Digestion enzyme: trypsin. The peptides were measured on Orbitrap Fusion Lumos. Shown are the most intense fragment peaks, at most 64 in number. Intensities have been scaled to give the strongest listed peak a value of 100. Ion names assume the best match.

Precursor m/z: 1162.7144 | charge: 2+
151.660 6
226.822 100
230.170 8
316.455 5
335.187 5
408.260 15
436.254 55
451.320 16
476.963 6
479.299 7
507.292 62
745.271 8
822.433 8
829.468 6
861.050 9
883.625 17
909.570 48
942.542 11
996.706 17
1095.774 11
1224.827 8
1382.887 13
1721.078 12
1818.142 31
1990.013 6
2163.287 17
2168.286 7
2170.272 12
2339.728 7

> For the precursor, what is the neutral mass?
Take the m/z, subtract 1.00728, multiply what remains by 2, and you get 2323.414 Da.

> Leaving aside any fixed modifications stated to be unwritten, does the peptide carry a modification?
Yes. Modification list: a TMTpro tag on the N-terminus, a TMTpro tag on K12 and a TMTpro tag on K13.

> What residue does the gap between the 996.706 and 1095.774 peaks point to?
gap=99.068; residue=valine (V); residue mass=99.068

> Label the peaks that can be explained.
451.320 (y(1)); 883.625 (y(2)); 996.706 (y(3)); 1095.774 (y(4)); 1224.827 (y(5)); 1382.887 (y(7)); 1721.078 (y(10)); 861.050 (y(10) 2+); 1818.142 (y(11)); 909.570 (y(11) 2+); 436.254 (b(1)); 507.292 (b(2)); 942.542 (b(6)); 408.260 (a(1)); 479.299 (a(2))

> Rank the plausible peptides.
(tmtpro)-MAPPQISAEVLK(tmtpro)K(tmtpro)
Confidence: almost certain

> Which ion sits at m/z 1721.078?
That peak, m/z 1721.078, is y(10): the last 10 residues (PQISAEVLKK), charge 1+.

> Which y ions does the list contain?
y1, y2, y3, y4, y5, y7, y10 and y11.

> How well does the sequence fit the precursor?
The calculated value is m/z 1162.7132, and the resulting error is +1.0 ppm.

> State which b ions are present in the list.
b1, b2 and b6.